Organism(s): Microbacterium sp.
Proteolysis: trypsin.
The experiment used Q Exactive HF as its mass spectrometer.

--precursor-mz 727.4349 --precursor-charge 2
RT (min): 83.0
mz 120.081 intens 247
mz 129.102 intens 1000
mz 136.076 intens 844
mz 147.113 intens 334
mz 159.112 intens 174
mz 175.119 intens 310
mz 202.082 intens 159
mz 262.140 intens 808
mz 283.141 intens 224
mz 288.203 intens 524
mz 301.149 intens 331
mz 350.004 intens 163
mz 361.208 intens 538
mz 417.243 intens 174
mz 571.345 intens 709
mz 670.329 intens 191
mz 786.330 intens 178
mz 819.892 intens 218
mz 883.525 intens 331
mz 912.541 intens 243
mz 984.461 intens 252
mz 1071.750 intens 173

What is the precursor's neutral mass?
It comes to 1452.855 Da, via (m/z − 1.00728) × 2.

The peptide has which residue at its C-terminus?
It is lysine (K).

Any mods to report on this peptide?
The answer is no.

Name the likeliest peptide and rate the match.
VSNIKDLLPIVDK
Estimated confidence: 0.99

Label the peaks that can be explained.
y1-H2O: 129.102
y1: 147.113
a2: 159.112
int. SN: 202.082
y2: 262.140
b3-H2O: 283.141
b3: 301.149
y3: 361.208
y5: 571.345
b8: 883.525
y8: 912.541

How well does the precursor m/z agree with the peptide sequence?
m/z calculated: 727.4349. Resulting error: 0.0 ppm.

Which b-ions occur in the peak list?
b3 and b8.

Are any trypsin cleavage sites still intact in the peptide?
Number missed: 1, directly after K5.

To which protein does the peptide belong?
Chaperonin GroEL (groL1, A0A4Y4B5C9, Microbacterium maritypicum), residues 225 to 237 (other genes whose proteins hold it: 1).